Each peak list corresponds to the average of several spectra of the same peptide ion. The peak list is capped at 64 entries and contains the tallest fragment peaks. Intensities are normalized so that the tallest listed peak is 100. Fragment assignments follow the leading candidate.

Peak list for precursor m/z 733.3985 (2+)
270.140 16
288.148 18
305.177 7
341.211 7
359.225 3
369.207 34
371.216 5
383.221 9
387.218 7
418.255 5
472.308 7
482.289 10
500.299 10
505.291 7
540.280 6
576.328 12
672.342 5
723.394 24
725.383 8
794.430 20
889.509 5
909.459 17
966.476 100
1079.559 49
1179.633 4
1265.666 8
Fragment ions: b3-H2O = 270.140, b3 = 288.148, y3 = 305.177, a4 = 359.225, b4-H2O = 369.207, b4 = 387.218, a5 = 472.308, b5-H2O = 482.289, b5 = 500.299, y5 = 505.291, y11++ = 540.280, y6 = 576.328, b7 = 672.342, y7 = 723.394, y8 = 794.430, y9 = 909.459, y10 = 966.476, y11 = 1079.559, y13 = 1265.666
ID: SLSVLGDAFASLSAK
ID confidence: almost certain, 99%
Matched intensity: 89%; Bonds covered: 10 of 14; Order taken from the database: S1-L2, S11-L12, S13-K15

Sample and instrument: The sample was sourced from Zea mays. The experiment used CID for fragmentation.